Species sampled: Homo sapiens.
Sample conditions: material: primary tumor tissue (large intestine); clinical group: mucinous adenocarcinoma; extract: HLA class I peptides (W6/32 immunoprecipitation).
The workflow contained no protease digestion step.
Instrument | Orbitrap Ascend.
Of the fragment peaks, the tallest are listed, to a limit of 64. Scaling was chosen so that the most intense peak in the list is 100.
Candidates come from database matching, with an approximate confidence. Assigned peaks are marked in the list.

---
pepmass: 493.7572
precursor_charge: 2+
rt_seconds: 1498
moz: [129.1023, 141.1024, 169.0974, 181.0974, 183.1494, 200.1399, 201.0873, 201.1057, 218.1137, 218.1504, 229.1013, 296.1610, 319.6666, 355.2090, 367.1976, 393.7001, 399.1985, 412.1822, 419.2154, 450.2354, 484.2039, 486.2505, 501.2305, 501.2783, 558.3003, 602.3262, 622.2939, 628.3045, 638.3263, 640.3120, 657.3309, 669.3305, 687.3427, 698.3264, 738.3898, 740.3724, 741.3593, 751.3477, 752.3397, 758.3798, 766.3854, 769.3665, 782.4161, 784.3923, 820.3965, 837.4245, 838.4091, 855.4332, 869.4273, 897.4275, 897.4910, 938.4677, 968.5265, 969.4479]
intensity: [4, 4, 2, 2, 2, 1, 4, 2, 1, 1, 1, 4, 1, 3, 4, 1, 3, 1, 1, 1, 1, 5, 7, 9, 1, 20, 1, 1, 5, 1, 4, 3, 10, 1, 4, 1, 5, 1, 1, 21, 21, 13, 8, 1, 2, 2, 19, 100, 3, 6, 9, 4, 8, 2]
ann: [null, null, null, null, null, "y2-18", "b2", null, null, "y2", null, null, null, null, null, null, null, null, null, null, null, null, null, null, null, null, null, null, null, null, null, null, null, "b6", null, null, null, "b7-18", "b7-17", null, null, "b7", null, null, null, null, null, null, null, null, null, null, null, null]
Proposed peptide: AEHNFVAKA
P(correct): 90%
Modified residues: none; Elemental formula: C44H67N13O13; Theoretical neutral mass: 985.4981 Da; Precursor mass error: +1.7 ppm; Share of listed intensity explained: 7%; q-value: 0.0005; Source protein: C-type lectin domain family 17, member A (CLEC17A, Q6ZS10); Protein positions: 296-304
Likely interfering peptide: MPTRPGEQA, 2+, precursor 493.74. Ions: y2 218.1137, b2 229.1013, b4 486.2505, y5 501.2305, y6 657.3309, y7 758.3798, y8 855.4332, b8 897.4275